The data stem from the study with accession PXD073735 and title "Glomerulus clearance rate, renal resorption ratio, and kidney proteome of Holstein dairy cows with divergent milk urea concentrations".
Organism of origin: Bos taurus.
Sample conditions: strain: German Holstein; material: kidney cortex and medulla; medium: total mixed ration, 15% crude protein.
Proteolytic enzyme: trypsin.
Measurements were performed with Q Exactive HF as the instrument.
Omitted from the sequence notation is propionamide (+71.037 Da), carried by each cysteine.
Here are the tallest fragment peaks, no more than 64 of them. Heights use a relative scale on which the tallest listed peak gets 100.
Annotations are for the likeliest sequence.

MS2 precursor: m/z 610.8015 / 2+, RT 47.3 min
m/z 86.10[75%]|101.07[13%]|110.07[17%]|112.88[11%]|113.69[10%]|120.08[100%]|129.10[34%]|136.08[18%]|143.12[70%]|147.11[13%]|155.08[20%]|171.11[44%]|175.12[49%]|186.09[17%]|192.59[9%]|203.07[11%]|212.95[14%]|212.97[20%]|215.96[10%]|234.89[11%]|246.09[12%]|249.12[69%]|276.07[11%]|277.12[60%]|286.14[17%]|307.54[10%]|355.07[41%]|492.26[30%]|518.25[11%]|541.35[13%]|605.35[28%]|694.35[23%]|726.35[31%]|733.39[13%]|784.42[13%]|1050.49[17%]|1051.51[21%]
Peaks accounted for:
m/z 175.12: y1
m/z 492.26: y4
m/z 605.35: y5
m/z 733.39: y6
m/z 1050.49: y9
m/z 171.11: b2
m/z 286.14: b3
m/z 541.35: y5-CH4SO
m/z 143.12: a2
m/z 86.10: immonium L/I
m/z 101.07: immonium Q
Top hit: GLDSDQLGM[+15.9949]LR
Estimated probability: 99%
Other possibilities: nothing close
Mods: oxidation on M9 | Precursor error: +1.4 ppm | Backbone bonds with an ion: 6 of 10 | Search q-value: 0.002 | Taxon: Bos taurus | Neutral mass: 1219.588 Da | Order not shown by the fragments: G1-L2, S4-D5, G8-L10